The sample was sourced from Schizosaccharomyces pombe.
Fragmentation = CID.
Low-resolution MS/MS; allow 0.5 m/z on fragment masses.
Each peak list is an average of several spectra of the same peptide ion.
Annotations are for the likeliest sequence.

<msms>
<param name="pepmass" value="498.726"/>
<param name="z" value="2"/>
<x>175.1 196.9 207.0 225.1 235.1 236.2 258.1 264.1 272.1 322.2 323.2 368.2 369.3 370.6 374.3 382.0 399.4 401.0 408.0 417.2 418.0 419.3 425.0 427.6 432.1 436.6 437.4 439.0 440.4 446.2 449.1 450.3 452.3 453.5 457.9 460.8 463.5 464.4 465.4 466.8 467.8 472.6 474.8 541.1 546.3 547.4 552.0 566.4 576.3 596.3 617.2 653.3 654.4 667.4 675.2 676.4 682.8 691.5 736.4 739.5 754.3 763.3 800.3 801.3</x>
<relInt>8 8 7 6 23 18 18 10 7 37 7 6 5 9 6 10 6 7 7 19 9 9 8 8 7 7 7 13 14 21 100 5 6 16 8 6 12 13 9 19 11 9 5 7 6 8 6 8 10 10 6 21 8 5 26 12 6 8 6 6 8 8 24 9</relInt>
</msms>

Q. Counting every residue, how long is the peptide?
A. 8 residues in total.

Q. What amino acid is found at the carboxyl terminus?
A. That is arginine (R).

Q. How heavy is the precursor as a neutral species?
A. First m/z − 1.00728, then × 2: 995.437 Da.

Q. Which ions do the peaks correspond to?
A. 175.1 (y1), 196.9 (b2), 322.2 (y2), 449.1 (y7++), 653.3 (y5), 654.4 (y5 M+1), 675.2 (b6), 800.3 (y6), 801.3 (y6 M+1)

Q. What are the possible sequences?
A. VPFSEDM[+15.9949]R - 99%